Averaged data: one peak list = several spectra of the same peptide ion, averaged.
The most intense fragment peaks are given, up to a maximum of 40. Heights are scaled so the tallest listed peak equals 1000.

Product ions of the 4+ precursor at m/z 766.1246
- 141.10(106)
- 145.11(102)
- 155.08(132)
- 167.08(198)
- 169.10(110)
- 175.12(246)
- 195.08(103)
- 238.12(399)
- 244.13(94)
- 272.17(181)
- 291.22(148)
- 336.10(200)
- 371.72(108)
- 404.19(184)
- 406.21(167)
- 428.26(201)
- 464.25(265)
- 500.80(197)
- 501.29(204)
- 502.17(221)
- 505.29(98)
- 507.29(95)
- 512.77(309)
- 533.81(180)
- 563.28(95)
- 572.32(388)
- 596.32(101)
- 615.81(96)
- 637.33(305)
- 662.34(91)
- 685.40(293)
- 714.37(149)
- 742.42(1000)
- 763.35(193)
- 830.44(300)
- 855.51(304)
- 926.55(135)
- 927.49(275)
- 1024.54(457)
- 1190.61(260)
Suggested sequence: [iTRAQ4plex]-QVEALGLAT[Phospho]GVSPAPGTPS[Phospho]PPPAATVTDR (prob. 0.40); [iTRAQ4plex]-QVEALGLATGVSPAPGT[Phospho]PS[Phospho]PPPAATVTDR (prob. 0.25); [iTRAQ4plex]-QVEALGLATGVS[Phospho]PAPGTPS[Phospho]PPPAATVTDR (prob. 0.15); [iTRAQ4plex]-QVEALGLAT[Phospho]GVS[Phospho]PAPGTPSPPPAATVTDR (prob. 0.05)
From protein: Smoothelin-like protein 2 (Smtnl2, Q8CI12)
Location: 80-108
Marked peaks (top candidate): y_1 175.12, y_6 662.34, y_8 830.44, y_9 927.49, y_9²⁺ 464.25, y_10 1024.54, y_10²⁺ 512.77, b_3 501.29, b_4 572.32, b_5 685.40, b_6 742.42, b_7 855.51, b_8 926.55, y_12-H3PO4 1190.61, y_15-H2O²⁺ 763.35, internal PA-CO 141.10, internal PG 155.08, internal PA 169.10, internal GVS 244.13, cleaved tag 145.11

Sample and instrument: Organism: Mus musculus. The peptide ions were fragmented by HCD.